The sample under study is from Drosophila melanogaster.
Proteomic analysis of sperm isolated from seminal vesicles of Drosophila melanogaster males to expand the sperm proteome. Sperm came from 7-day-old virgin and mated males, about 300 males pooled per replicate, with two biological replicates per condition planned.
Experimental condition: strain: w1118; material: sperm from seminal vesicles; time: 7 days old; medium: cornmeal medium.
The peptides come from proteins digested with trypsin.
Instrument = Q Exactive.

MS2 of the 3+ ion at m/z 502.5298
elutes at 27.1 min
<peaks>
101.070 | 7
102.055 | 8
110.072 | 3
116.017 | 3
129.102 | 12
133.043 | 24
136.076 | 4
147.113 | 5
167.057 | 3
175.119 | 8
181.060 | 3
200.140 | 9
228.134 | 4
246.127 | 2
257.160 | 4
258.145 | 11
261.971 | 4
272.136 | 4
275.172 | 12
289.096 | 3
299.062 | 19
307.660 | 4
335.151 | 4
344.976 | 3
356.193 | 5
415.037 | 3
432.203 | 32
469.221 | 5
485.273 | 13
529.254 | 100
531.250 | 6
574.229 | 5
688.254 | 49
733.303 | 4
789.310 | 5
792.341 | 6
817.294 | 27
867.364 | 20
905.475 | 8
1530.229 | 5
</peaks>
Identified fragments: 102.055 = imm(E), 133.043 = imm(C(cam)), 175.119 = y1, 272.136 = b2, 335.151 = y2, 432.203 = y3, 529.254 = y4, 688.254 = b6, 817.294 = b7
Sequences that fit:
#1 DRADDDEC(cam)PPC(cam)R, confident, 99%
Precursor error: +0.3 ppm; Matched intensity: 56%; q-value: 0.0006; Protein: GH11706p (Dmel\CG14355, Q9VFM5)